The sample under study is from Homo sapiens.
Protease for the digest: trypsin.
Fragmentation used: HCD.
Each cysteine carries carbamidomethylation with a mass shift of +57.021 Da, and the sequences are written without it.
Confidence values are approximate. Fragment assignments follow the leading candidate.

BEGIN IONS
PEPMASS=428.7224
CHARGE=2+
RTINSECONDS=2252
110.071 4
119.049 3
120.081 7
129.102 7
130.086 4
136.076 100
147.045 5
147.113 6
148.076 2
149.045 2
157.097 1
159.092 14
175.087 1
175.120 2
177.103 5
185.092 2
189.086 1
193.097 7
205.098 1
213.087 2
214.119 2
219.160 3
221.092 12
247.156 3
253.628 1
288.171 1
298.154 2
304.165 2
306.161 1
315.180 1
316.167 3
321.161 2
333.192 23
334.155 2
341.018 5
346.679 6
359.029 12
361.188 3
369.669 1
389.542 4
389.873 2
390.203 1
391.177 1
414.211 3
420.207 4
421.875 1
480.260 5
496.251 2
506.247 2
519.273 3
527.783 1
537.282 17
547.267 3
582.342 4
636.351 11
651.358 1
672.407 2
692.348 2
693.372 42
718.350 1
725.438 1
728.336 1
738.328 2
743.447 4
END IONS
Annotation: y1 147.11 | y2 333.19 | y3 480.26 | y4 537.28 | y5 636.35 | y6 693.37 | b2 221.09 | y1-H2O 129.10 | y1-NH3 130.09 | y2-H2O 315.18 | y2-NH3 316.17 | y4-H2O 519.27 | a2 193.10 | p-NH3 2+ 420.21 | internal GV 157.10 | internal GF-CO 177.10 | internal GF 205.10 | internal GVG 214.12 | internal VGF 304.17 | internal FW-CO 306.16 | internal FW 334.16 | internal GVGF 361.19 | internal GFW 391.18 | F immonium 120.08 | Y immonium 136.08 | W immonium 159.09
Sequence: YGVGFWK (high)
Modifications: none
Elemental formula: C44H57N9O9
Calculated monoisotopic mass: 855.4279 Da
Explained intensity: 74%
Bonds covered: 6 of 6
Organism: Homo sapiens